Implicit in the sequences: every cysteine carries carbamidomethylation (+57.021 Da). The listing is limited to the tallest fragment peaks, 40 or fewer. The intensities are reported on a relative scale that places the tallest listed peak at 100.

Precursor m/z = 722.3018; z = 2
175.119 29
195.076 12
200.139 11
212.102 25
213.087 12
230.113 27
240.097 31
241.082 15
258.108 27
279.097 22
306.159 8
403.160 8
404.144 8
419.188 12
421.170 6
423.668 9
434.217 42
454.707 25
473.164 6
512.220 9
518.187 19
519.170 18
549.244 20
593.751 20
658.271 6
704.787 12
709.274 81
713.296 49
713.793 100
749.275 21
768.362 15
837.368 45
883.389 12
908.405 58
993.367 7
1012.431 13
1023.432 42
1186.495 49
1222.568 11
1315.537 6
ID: QEYDAKCDQMR
Match confidence: secure, 99%
Modifications: only the fixed ones | Formula: C57H90N18O22S2 | Calculated monoisotopic mass: 1442.5918 Da | Error: -1.9 ppm | Bonds covered: 10 of 10 | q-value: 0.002 | Cleavage: one end was not made by the enzyme | Residues whose order the peaks leave open: none
Assigned peaks: 713.793: precursor-NH3 2+, 709.274: y5, 908.405: y7, 1186.495: y9, 713.296: precursor-H2O 2+, 837.368: y6, 1023.432: y8, 434.217: y3, 240.097: b2-H2O, 175.119: y1, 258.108: b2, 230.113: a2, 454.707: y7 2+, 279.097: int(YD), 549.244: y4, 593.751: y9 2+, 518.187: b4-H2O, 519.170: b4-NH3, 241.082: b2-NH3, 419.188: y6 2+, 200.139: int(AK), 512.220: y8 2+, 403.160: b3-H2O, 306.159: y2, 404.144: b3-NH3, 993.367: b8-NH3, 421.170: b3, 658.271: y10 2+, 1315.537: y10

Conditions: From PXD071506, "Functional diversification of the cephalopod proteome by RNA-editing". Organisms in this study: Homo sapiens and Doryteuthis pealeii. Protease used: trypsin. Spectra were recorded on Orbitrap Exploris 480 using HCD fragmentation.